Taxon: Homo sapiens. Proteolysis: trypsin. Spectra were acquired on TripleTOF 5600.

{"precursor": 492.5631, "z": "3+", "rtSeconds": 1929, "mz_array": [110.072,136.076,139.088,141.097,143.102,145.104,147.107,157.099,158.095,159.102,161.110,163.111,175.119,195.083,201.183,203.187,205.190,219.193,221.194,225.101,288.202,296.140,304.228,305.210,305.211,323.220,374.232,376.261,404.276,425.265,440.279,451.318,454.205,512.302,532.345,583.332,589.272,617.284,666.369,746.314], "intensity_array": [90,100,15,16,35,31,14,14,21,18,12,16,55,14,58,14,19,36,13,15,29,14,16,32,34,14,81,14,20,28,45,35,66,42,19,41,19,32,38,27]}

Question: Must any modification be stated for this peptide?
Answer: Yes (an iTRAQ 8-plex tag on the N-terminus, methylthio (MMTS) blocking on C1 and oxidation on M4).

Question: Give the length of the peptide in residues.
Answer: Residues: 9.

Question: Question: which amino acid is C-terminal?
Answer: Arginine [R].

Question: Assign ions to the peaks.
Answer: imm(H) 110.072, imm(Y) 136.076, y1-NH3 158.095, y1 175.119, y2 288.202, tag ion 305.211, y3 425.265, b1 454.205, y4 512.302, y5 583.332, a2 589.272, b2 617.284, y6-CH4SO 666.369, b3 746.314

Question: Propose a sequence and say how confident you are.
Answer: [iTRAQ8plex]-C[Methylthio]YEM[Oxidation]ASHLR (confidence 99%)

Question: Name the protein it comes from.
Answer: Profilin-1 (PFN1, P07737), residues 128 to 136.

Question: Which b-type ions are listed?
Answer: b1, b2 and b3.

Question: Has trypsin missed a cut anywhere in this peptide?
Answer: No site was missed.

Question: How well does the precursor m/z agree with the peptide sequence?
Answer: The calculated m/z is 492.5631, so the error is +0.1 ppm.